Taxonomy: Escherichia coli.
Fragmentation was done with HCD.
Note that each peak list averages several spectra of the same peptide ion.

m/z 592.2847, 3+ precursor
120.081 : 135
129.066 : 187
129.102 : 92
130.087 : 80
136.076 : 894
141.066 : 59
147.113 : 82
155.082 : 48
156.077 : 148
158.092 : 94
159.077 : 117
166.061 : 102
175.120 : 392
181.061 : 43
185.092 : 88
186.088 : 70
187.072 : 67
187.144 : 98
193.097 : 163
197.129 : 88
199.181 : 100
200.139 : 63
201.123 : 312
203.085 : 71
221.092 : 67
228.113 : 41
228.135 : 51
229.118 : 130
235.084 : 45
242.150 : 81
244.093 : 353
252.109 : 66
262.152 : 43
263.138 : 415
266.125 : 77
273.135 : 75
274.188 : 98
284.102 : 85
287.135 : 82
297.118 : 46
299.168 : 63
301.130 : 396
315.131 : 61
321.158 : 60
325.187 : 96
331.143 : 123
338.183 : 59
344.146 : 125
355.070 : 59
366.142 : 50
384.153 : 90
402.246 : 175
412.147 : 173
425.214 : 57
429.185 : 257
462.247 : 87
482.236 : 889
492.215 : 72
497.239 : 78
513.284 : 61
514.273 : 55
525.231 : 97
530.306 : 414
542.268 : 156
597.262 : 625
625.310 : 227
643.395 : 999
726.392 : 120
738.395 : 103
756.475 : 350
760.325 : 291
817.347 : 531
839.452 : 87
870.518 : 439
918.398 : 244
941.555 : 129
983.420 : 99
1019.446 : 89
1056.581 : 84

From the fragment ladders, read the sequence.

The uncharged mass of the precursor at m/z 592.2847 (3+) is 1773.832 Da.

y series | from C-terminus | start H2O + H+ (19.018):
y1 175.120: +156.102 = R
y2 338.183: +163.063 = Y
y3 425.214: +87.031 = S
y4 482.236: +57.022 = G
y5 597.262: +115.026 = D
y6 760.325: +163.063 = Y
y7 817.347: +57.022 = G
y8 918.398: +101.051 = T
y9 1019.446: +101.048 = T
Delta (MH+ - last y): 755.39 = a stretch of undetermined residues

b-ion series, N-terminus onward, starting at 1.007 (a proton):
b2 301.130: +300.123 = a gap that may be H + Y, or N + W (this step gives no order)
b3 429.185: +128.055 = Q
b4 542.268: +113.083 = L/I

Given the precursor mass, the b ion at 542.268 and the y ion at 1019.446 break bonds that are 214.13 apart: a gap that may be L/I + T (this step gives no order)

The steps fix [300.123 Da]QL[214.13 Da]TTGYDGSYR, where a mass stands for residues that they leave open. Each L may be isoleucine.

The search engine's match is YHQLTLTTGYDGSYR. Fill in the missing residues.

300.123: YH, 300.122 by calculation
214.13: TL, 214.132 by calculation
The whole peptide comes to 1773.832 Da, against 1773.832 measured.

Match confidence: secure, 99%
Fragment annotation: 136.076 [immonium Y], 141.066 [int. TG-H2O], 158.092 [y1-NH3], 159.077 [int. TG], 175.120 [y1], 193.097 [int. GY-CO], 221.092 [int. GY], 242.150 [int. QL], 266.125 [int. HQ], 273.135 [a2], 301.130 [b2], 321.158 [y2-NH3], 338.183 [y2], 425.214 [y3], 429.185 [b3], 482.236 [y4], 514.273 [a4], 542.268 [b4], 597.262 [y5], 625.310 [b5-H2O], 738.395 [b6-H2O], 760.325 [y6], 817.347 [y7], 839.452 [b7-H2O], 918.398 [y8], 1019.446 [y9]